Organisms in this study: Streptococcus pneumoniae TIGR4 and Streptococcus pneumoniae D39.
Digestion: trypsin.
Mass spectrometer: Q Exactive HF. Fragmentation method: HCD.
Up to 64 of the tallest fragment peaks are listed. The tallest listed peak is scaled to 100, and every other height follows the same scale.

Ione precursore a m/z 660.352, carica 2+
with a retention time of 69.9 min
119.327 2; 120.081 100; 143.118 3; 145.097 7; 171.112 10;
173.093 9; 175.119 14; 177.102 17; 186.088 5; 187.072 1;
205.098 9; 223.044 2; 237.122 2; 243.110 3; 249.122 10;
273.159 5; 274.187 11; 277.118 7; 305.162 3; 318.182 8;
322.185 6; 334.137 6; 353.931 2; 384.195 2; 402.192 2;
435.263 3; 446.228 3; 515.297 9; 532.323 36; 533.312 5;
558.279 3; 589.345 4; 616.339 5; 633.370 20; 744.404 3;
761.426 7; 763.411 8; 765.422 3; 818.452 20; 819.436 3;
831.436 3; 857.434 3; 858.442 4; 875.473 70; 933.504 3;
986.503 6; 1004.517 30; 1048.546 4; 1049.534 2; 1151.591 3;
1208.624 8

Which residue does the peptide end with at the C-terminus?
R (arginine).

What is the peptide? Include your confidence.
* TAVDGIFAVGDVR (0.99)

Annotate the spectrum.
{"imm F": 120.081, "a2": 145.097, "b2": 173.093, "y1": 175.119, "y2": 274.187, "y4": 446.228, "y6": 616.339, "y7": 763.411, "y9": 933.504, "y10": 1048.546}
Another precursor seems to contribute: LGFEGGQTPLFR (2+, m/z 661.35): b2 171.112, b3 318.182, y2 322.185, y4 532.323, y5 633.370, y6 761.426, y7 818.452, y8 875.473, y9 1004.517, y10 1151.591